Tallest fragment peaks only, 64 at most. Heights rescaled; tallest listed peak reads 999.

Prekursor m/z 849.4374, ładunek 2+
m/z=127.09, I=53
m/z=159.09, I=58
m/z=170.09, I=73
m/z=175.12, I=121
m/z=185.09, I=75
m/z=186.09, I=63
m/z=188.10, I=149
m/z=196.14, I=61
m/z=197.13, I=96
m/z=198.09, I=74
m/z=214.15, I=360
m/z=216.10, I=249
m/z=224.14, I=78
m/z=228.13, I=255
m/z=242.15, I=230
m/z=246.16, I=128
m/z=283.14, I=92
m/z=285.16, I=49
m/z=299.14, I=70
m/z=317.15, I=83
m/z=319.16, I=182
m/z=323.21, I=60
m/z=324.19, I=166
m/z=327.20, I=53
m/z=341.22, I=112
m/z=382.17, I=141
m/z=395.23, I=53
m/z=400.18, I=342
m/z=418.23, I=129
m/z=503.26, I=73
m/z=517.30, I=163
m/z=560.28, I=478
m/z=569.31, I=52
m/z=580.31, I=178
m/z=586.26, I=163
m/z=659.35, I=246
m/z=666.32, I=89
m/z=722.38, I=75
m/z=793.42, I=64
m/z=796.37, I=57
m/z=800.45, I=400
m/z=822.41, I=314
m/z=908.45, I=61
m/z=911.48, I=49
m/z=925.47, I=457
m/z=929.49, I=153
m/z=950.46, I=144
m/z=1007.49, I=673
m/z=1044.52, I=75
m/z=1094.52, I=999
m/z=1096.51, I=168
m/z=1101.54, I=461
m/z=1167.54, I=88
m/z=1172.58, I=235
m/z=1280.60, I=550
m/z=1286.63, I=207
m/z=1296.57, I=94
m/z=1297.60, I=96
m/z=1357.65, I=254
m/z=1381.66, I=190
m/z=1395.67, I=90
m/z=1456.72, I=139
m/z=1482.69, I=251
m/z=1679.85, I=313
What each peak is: y2 +D[Carbamidomethyl]K at 319.16, y3 +V at 418.23, y4 +V at 517.30, y7 +PSV at 800.45, y8 +E at 929.49, y9 +D at 1044.52, y10 +G at 1101.54, y11 +A at 1172.58, y12 +N at 1286.63, y13 +A at 1357.65, y14 +V at 1456.72, b2 +QI at 242.15, b3 +V at 341.22, y8-H2O at 911.48, b2-H2O at 224.14, b3-H2O at 323.21, b3-NH3 at 324.19, b4-NH3 at 395.23, b6-NH3 at 580.31, a2 at 214.15, int(VAN) at 285.16
Best candidate: QIVANAGDEPSVVVD[Carbamidomethyl]K
How sure: 75%
Close rivals: other [25%]

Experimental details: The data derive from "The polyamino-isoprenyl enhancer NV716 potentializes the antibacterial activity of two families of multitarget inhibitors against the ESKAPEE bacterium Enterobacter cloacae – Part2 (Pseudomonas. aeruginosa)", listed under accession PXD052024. The biological source of the sample is Pseudomonas aeruginosa BWHPSA046. Conditions of this sample: strain: PAO1; material: total cell lysate; extract: streptavidin enrichment of desthiobiotin-clicked proteins. Enzyme used for proteolysis: trypsin. The spectra were recorded on Q Exactive Plus. Note that fragments of known charge are reported as if singly charged.